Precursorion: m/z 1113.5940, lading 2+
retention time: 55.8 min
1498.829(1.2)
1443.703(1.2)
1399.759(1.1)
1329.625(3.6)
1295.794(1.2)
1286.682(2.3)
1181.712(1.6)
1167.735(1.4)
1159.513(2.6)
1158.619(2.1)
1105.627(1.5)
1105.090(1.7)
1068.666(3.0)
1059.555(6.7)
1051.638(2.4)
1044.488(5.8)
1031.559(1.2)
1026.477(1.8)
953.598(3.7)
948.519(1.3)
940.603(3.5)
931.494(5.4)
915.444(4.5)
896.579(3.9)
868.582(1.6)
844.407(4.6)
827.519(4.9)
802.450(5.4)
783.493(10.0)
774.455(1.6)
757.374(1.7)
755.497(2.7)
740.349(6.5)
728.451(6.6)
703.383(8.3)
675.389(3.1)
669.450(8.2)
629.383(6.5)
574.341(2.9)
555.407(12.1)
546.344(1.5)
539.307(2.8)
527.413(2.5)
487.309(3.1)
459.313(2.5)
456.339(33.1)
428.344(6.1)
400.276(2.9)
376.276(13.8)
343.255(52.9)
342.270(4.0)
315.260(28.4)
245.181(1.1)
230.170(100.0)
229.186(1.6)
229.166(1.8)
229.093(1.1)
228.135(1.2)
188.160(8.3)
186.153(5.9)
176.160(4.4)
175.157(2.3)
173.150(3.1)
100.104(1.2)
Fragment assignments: no ion series assigned
Best match: unidentified
Precursor neutral mass: 2225.173 Da

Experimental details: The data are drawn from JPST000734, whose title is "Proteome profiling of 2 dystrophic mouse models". The sample was prepared from Mus musculus. The sample: strain: C57BL/6 background; material: tibialis anterior muscle; health: mixed: healthy and Duchenne muscular dystrophy models; time: 16 weeks of age; multiplexed genotypes: wild type, mdx, mdx52 (3 mice each); fraction: IEF fraction 45. For digestion, trypsin was used. For these measurements the instrument was Q Exactive and fragmentation was done by HCD.